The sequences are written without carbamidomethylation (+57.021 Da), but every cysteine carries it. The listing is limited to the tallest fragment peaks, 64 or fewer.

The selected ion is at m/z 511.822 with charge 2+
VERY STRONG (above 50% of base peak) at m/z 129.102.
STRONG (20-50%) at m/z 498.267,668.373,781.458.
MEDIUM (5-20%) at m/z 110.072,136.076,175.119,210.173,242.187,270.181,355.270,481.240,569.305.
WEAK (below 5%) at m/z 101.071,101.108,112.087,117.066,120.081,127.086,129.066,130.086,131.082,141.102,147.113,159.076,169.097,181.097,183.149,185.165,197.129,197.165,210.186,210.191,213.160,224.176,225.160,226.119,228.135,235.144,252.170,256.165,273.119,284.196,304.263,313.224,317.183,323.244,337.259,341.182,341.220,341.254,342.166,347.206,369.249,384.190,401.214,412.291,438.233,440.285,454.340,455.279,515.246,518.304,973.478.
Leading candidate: IKIVAPPER, probability 0.99
Molecular formula: C47H83N13O12; Share of listed intensity explained: 49%; Bond coverage: 7 of 8; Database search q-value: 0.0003; Measured neutral mass: 1021.629 Da
Interpreted peaks: 781.458 -> y7 | 668.373 -> y6 | 498.267 -> y4 | 242.187 -> b2 | 569.305 -> y5 | 175.119 -> y1 | 481.240 -> y4-NH3 | 355.270 -> b3 | 224.176 -> b2-H2O | 185.165 -> internal IV-CO | 341.254 -> internal KIV | 455.279 -> y8++ | 213.160 -> internal IV | 225.160 -> b2-NH3 | 169.097 -> internal AP | 337.259 -> b3-H2O | 384.190 -> y3-NH3 | 141.102 -> internal AP-CO | 401.214 -> y3 | 101.108 -> K immonium | 112.087 -> R-NH3 immonium | 412.291 -> internal KIVA | 284.196 -> internal IVA | 454.340 -> b4

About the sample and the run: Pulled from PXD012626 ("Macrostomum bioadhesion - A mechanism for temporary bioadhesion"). Sample organism: Macrostomum lignano. Recorded for this sample: strain: DV1. Enzymatic digestion was performed using trypsin. The spectra come from Q Exactive, and fragmentation was by HCD.